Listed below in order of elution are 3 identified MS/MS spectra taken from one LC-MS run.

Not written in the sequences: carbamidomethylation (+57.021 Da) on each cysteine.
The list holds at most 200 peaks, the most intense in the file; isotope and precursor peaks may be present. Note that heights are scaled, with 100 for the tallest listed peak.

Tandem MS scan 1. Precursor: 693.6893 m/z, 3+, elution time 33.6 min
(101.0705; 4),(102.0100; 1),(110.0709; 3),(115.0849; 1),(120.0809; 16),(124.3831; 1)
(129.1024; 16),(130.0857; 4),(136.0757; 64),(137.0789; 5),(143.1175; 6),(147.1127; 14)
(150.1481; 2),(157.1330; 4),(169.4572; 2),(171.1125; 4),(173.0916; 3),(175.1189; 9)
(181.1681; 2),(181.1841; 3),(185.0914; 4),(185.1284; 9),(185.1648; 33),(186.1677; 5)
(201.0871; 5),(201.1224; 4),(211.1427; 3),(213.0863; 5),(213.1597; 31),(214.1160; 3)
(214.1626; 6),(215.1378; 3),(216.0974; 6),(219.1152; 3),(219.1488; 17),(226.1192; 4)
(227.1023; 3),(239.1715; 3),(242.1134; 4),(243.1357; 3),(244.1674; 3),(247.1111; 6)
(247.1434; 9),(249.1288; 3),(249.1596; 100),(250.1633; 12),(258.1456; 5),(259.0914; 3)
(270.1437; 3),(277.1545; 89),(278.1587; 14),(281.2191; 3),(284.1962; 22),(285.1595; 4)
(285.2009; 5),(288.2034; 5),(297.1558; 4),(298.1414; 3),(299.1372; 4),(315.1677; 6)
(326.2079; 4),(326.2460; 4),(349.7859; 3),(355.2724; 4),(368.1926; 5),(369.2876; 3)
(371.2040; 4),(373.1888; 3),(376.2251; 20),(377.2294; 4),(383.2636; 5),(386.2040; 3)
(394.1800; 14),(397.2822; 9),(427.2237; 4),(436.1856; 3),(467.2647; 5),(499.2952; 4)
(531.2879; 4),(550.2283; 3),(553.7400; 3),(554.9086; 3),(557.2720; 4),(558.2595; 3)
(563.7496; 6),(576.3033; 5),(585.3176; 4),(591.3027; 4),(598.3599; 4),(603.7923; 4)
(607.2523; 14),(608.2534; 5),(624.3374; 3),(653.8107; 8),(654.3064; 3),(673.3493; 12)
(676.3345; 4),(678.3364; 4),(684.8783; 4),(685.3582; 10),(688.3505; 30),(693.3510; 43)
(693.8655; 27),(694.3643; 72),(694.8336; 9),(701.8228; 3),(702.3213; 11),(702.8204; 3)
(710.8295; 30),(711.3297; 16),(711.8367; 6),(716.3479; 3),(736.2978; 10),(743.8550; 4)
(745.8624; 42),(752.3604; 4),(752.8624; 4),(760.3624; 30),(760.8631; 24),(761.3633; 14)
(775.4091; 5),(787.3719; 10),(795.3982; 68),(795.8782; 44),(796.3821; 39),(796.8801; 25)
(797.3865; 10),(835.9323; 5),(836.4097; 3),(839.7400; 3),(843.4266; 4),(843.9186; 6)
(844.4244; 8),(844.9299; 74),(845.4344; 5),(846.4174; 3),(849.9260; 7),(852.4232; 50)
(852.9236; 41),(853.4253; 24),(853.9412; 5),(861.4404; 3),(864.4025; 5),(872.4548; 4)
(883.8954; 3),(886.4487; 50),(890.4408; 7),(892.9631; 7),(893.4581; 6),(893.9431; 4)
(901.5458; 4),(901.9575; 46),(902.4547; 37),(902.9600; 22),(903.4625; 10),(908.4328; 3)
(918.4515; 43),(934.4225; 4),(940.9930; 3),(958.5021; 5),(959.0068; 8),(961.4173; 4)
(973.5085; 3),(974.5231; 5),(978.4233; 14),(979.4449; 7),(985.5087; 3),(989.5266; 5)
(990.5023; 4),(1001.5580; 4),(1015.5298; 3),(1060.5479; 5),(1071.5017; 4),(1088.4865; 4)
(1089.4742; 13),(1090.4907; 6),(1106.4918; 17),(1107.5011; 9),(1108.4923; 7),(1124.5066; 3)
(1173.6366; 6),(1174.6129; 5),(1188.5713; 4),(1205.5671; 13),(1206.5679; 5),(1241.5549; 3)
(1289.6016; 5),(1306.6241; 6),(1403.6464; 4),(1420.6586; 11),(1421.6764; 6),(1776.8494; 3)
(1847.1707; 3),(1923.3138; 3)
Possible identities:
1. YLVLAVNTVQNKEGNCEK	high
Matched intensity: 57%; Order not shown by the fragments: C16-E17
Annotation: 249.1596: a2 | 277.1545: b2 | 136.0757: immonium Y | 852.4232: y15^2+ | 901.9575: y16^2+ | 795.8782: y14^2+ | 852.9236: y15^2+ isotope | 796.3821: y14^2+ isotope | 902.4547: y16^2+ isotope | 185.1648: LV-CO internal | 213.1597: LV internal | 710.8295: y12^2+ | 760.3624: y13^2+ | 796.8801: y14^2+ 2nd isotope | 760.8631: y13^2+ isotope | 853.4253: y15^2+ 2nd isotope | 902.9600: y16^2+ 2nd isotope | 284.1962: VLA internal | 376.2251: b3 | 1106.4918: y9 | 129.1024: y1-H2O | 711.3297: y12^2+ isotope | 607.2523: y5 | 761.3633: y13^2+ 2nd isotope | 978.4233: y8 | 147.1127: y1 | 278.1587: b2 isotope | 1205.5671: y10 | 1089.4742: y9-NH3 | 250.1633: a2 isotope | 1420.6586: y12 | 702.3213: y12-NH3^2+ | 903.4625: y16^2+ 3rd isotope | 787.3719: y14-NH3^2+ | 736.2978: y6 | 797.3865: y14^2+ 3rd isotope | 185.1284: LA internal | 397.2822: LVLA internal | 1107.5011: y9 isotope | 959.0068: y17^2+ isotope | 653.8107: y11^2+ | 844.4244: y15-NH3^2+ isotope | 892.9631: y16-H2O^2+ | 843.9186: y15-NH3^2+ | 1306.6241: y11 | 216.0974: NT internal | 315.1677: VNT internal | 893.4581: y16-H2O^2+ isotope | 143.1175: AV-CO internal | 711.8367: y12^2+ 2nd isotope | 214.1626: LV internal isotope | 285.2009: VLA internal isotope | 864.4025: y7 | 958.5021: y17^2+ | 258.1456: y2-H2O | 137.0789: immonium Y isotope | 186.1677: LV-CO internal isotope | 1289.6016: y11-NH3 | 608.2534: y5 isotope | 1206.5679: y10 isotope | 383.2636: VLAV internal | 157.1330: LA-CO internal | 171.1125: AV internal | 326.2460: LVL internal | 101.0705: immonium Q | 201.1224: TV internal | 843.4266: y15-H2O^2+ | 893.9431: b16-NH3^2+ | 1403.6464: y12-NH3 | 297.1558: VNT-H2O internal | 1088.4865: y9-H2O | 371.2040: QNK internal | 130.0857: y1-NH3 | 961.4173: y8-NH3 | 377.2294: b3 isotope | 701.8228: y12-H2O^2+ | 550.2283: y4 | 553.7400: y9^2+ | 436.1856: y3 | 702.8204: y12-NH3^2+ isotope | 386.2040: AVNT internal | 654.3064: y11^2+ isotope

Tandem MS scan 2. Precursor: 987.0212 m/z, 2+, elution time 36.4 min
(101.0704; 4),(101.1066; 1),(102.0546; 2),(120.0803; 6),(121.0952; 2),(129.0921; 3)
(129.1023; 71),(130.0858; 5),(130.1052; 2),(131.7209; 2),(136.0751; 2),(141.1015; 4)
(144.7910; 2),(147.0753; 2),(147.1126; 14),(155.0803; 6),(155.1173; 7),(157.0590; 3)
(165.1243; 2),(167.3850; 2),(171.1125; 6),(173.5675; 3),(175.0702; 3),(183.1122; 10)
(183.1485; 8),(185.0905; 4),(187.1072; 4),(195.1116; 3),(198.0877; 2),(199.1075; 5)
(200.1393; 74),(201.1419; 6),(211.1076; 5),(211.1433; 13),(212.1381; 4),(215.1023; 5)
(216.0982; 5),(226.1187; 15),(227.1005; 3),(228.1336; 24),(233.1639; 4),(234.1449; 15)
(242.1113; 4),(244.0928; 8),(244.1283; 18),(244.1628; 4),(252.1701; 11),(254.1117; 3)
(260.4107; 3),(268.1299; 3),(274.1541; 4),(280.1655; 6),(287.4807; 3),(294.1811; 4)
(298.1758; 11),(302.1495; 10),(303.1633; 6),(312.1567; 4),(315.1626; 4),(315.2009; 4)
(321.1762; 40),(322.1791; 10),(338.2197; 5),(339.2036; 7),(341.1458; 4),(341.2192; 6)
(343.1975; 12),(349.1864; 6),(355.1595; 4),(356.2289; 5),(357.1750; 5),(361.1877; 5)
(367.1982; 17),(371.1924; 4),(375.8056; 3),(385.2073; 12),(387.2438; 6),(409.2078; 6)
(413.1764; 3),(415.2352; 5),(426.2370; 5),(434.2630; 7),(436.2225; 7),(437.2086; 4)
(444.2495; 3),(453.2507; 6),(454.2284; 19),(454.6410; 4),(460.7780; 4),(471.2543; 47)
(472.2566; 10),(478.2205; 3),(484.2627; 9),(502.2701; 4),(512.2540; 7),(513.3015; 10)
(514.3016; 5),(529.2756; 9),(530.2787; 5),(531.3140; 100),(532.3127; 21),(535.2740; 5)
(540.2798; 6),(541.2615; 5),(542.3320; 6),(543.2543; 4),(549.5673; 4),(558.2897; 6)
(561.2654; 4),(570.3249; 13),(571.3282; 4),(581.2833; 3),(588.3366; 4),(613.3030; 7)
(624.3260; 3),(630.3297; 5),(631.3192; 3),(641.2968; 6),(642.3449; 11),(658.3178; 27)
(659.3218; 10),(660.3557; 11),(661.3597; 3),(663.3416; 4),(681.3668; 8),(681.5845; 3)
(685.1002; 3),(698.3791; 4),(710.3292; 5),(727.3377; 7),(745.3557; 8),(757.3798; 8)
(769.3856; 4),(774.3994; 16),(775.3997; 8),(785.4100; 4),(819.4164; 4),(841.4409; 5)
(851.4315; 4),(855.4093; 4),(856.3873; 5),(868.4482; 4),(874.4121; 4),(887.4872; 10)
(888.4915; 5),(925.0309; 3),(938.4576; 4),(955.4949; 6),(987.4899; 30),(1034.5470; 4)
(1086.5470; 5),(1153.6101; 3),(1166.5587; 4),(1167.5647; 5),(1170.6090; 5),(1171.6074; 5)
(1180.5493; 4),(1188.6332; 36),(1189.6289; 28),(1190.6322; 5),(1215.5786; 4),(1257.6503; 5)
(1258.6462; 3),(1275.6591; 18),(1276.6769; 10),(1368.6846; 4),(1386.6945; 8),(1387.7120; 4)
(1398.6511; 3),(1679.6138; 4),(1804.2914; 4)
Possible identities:
1. NIKDVQSPGFLNEPLSSK	high
Matched intensity: 68%; Order not shown by the fragments: N1-I2, P8-G9
Annotation: 531.3140: y5 | 200.1393: a2 | 129.1023: y1-H2O | 471.2543: b4 | 321.1762: y3 | 1188.6332: y11 | 1189.6289: y11 isotope | 658.3178: PGFLNE internal | 228.1336: b2 | 532.3127: y5 isotope | 454.2284: b4-NH3 | 244.1283: KD internal | 1275.6591: y12 | 774.3994: y7 | 234.1449: y2 | 147.1126: y1 | 570.3249: b5 | 211.1433: PL internal | 385.2073: PLSS internal | 343.1975: KDV internal | 642.3449: y6-H2O | 298.1758: PLS internal | 660.3557: y6 | 887.4872: y8 | 302.1495: PGF internal | 659.3218: PGFLNE internal isotope | 472.2566: b4 isotope | 322.1791: y3 isotope | 513.3015: y5-H2O | 529.2756: PGFLN internal | 244.0928: NE internal | 183.1485: PL-CO internal | 775.3997: y7 isotope | 757.3798: y7-NH3 | 1386.6945: y13-NH3 | 434.2630: y4 | 339.2036: b3-NH3 | 201.1419: a2 isotope | 303.1633: y3-H2O | 542.3320: a5 | 120.0803: immonium F | 155.0803: PG internal | 453.2507: b4-H2O | 280.1655: PLS-H2O internal | 1086.5470: b10 | 216.0982: QS internal | 415.2352: PGFL internal | 1171.6074: y11-NH3 | 356.2289: b3 | 1190.6322: y11 2nd isotope | 199.1075: EP-CO internal | 338.2197: b3-H2O | 530.2787: PGFLN internal isotope | 130.0858: y1-NH3 | 1170.6090: y11-H2O | 1257.6503: y12-H2O | 535.2740: b10-NH3^2+ | 211.1076: b2-NH3 | 215.1023: DV internal | 357.1750: LNE internal | 514.3016: y5-H2O isotope | 888.4915: y8 isotope | 698.3791: b6 | 242.1113: SPG internal | 785.4100: b7 | 571.3282: b5 isotope | 101.0704: immonium Q | 185.0905: SP internal | 1034.5470: y9 | 341.1458: NEP internal | 187.1072: DV-CO internal | 227.1005: EP internal | 1258.6462: y12-H2O isotope | 661.3597: y6 isotope | 175.0702: SS internal | 157.0590: SS-H2O internal | 198.0877: QS-H2O internal | 130.1052: y1-H2O isotope | 147.0753: SS-CO internal | 102.0546: immonium E | 101.1066: immonium K

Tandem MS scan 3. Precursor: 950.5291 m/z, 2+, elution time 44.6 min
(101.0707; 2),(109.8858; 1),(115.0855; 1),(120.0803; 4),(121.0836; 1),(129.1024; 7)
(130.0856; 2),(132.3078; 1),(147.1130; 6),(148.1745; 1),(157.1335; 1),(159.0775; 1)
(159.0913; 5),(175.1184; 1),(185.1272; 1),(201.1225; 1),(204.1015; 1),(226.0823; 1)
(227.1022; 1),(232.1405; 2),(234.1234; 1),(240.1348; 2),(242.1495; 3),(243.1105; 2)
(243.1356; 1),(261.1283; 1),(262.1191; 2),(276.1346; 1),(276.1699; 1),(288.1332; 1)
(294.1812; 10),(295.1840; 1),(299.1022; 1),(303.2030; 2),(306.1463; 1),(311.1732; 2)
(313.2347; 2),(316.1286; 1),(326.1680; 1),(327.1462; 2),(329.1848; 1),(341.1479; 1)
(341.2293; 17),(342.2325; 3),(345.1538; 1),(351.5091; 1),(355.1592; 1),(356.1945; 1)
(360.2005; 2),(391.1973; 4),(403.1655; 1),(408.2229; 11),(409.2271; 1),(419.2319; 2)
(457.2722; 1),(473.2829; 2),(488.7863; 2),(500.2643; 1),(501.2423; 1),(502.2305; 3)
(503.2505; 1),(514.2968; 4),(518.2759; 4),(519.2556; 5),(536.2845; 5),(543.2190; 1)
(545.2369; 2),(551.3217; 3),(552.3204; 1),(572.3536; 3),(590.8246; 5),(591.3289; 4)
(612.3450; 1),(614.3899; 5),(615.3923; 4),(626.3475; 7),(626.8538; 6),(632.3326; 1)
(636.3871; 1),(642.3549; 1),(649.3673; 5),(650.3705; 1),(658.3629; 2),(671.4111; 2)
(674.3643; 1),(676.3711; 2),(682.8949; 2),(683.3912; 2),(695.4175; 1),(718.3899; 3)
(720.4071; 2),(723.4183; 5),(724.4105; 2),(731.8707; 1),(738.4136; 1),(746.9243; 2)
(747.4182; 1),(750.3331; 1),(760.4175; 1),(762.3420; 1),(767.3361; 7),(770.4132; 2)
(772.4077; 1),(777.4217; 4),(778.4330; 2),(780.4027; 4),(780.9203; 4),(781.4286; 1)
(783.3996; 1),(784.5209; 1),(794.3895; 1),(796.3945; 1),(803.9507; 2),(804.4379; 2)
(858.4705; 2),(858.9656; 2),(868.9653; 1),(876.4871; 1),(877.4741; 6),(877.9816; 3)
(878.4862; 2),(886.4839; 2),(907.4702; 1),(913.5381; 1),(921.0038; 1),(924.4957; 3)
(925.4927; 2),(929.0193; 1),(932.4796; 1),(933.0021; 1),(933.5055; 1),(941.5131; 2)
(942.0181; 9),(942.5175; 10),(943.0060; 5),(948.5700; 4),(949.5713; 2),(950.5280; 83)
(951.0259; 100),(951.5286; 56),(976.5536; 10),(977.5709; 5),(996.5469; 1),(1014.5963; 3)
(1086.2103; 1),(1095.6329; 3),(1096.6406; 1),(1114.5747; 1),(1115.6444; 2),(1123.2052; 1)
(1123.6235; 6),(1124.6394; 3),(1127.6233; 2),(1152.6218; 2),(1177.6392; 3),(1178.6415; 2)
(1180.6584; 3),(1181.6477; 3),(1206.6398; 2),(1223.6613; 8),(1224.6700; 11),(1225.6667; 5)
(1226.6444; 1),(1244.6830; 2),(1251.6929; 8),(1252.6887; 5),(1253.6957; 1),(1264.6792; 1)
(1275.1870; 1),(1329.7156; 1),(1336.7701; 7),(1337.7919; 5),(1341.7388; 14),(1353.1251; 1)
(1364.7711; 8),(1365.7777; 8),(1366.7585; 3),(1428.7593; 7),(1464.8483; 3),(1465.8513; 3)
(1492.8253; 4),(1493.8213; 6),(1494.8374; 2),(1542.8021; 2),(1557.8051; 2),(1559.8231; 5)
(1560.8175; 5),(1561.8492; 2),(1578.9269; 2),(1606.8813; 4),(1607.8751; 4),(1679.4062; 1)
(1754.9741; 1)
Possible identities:
1. ALRPPTSPGVFGALQNFK	high
Matched intensity: 70%; Order not shown by the fragments: A1-L2, P4-T6, P8-G9
Annotation: 951.0259: parent^2+ isotope | 950.5280: parent^2+ | 951.5286: parent^2+ 2nd isotope | 341.2293: b3 | 408.2229: y3 | 294.1812: y2 | 942.5175: parent-NH3^2+ isotope | 976.5536: b10 | 942.0181: parent-NH3^2+ | 1251.6929: b13 | 1364.7711: b14 | 1365.7777: b14 isotope | 1336.7701: a14 | 129.1024: y1-H2O | 626.3475: b13^2+ | 147.1130: y1 | 1493.8213: b15 isotope | 877.4741: b9 | 626.8538: b13^2+ isotope | 1123.6235: b11 | 723.4183: b7 | 536.2845: y4 | 1252.6887: b13 isotope | 519.2556: y4-NH3 | 1560.8175: y15 isotope | 649.3673: y5 | 590.8246: b12^2+ | 1559.8231: y15 | 1492.8253: b15 | 777.4217: y7 | 780.4027: y15^2+ | 391.1973: y3-NH3 | 1606.8813: b16 | 591.3289: b12^2+ isotope | 120.0803: immonium F | 518.2759: y4-H2O | 1607.8751: b16 isotope | 948.5700: a10 | 1180.6584: b12 | 1177.6392: y11 | 342.2325: b3 isotope | 1095.6329: a11 | 242.1495: LQ internal | 924.4957: y8 | 941.5131: parent-H2O^2+ | 313.2347: a3 | 1494.8374: b15 2nd isotope | 858.4705: y16^2+ | 746.9243: b15^2+ | 1178.6415: y11 isotope | 243.1105: QN internal | 130.0856: y1-NH3 | 858.9656: y16^2+ isotope | 949.5713: a10 isotope | 925.4927: y8 isotope | 803.9507: b16^2+ | 488.7863: b10^2+ | 682.8949: b14^2+ | 683.3912: b14^2+ isotope | 262.1191: NF internal | 1542.8021: y15-NH3 | 720.4071: y6 | 101.0707: immonium Q | 636.3871: b6 | 356.1945: LQN internal | 650.3705: y5 isotope | 1264.6792: y12 | 234.1234: NF-CO internal | 1096.6406: a11 isotope | 295.1840: y2 isotope | 276.1699: y2-H2O | 276.1346: FGA internal | 868.9653: b17-NH3^2+ | 632.3326: y5-NH3 | 409.2271: y3 isotope | 695.4175: a7 | 907.4702: y8-NH3 | 738.4136: b15-NH3^2+ | 185.1272: b2 | 157.1335: a2 | 674.3643: b14-NH3^2+ | 1253.6957: b13 2nd isotope | 121.0836: immonium F isotope

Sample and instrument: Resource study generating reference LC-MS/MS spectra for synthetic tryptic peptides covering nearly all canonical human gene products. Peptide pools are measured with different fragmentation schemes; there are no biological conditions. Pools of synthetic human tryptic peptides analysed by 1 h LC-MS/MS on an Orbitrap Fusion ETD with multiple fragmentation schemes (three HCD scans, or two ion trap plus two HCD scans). The sample: run type: standard. The data were collected using HCD fragmentation. Source: synthetic peptides.